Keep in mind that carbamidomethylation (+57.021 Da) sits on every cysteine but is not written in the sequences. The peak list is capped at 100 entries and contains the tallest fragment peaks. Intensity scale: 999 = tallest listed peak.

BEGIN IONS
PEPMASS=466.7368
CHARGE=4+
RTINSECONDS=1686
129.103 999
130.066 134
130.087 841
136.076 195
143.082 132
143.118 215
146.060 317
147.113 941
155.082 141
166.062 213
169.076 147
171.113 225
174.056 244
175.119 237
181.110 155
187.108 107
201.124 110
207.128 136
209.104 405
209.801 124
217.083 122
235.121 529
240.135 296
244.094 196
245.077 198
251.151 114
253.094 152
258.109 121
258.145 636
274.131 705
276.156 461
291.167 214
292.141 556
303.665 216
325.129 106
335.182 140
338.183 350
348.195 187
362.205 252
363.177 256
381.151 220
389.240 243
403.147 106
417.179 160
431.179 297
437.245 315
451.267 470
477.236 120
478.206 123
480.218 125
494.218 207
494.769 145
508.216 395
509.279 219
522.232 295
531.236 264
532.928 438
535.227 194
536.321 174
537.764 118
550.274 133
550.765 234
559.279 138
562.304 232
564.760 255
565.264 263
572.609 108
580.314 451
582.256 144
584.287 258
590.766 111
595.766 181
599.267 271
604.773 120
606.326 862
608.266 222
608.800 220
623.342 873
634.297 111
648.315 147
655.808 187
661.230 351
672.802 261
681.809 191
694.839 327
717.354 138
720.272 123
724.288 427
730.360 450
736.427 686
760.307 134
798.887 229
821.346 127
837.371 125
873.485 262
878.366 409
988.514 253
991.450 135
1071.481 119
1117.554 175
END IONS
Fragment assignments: 129.103 = y1-H2O+, 130.066 = y2-NH3++, 130.087 = y1-NH3+, 143.118 = a2+, 147.113 = y1+, 171.113 = b2+, 244.094 = internal AGD, 258.145 = y2-H2O+, 276.156 = y2+, 292.141 = internal GPH, 338.183 = internal HLS, 348.195 = internal LSF, 363.177 = internal GPHA, 381.151 = internal HAGD, 389.240 = y3+, 437.245 = y7++, 477.236 = internal SFLE, 478.206 = internal PHAGD, 532.928 = y14+++, 550.274 = y9-H2O++, 550.765 = y9-NH3++, 559.279 = y9++, 564.760 = b11++, 565.264 = b11++ isotope, 584.287 = y16+++, 623.342 = y5+, 648.315 = b7+, 655.808 = b13-H2O++, 694.839 = y12++, 730.360 = y13++, 736.427 = y6+, 798.887 = y14++, 873.485 = y7+, 988.514 = y8+, 991.450 = b10+, 1117.554 = y9+
Hits:
1. LGPHAGDVEDHLSFLEK: very strong
Elemental formula: C83H126N22O27
Precursor mass error: +1.0 ppm
Bonds covered: 14 of 16
Stretches of unproven order: G6-D7, S13-F14

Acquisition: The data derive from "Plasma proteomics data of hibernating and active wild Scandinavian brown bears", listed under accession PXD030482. Sample organism: Ursus arctos arctos. Sample conditions: material: blood plasma (EDTA); extract: 50K MWCO filter permeate. Proteolytic enzyme: trypsin. Precursors were fragmented using HCD; instrument: Q Exactive HF.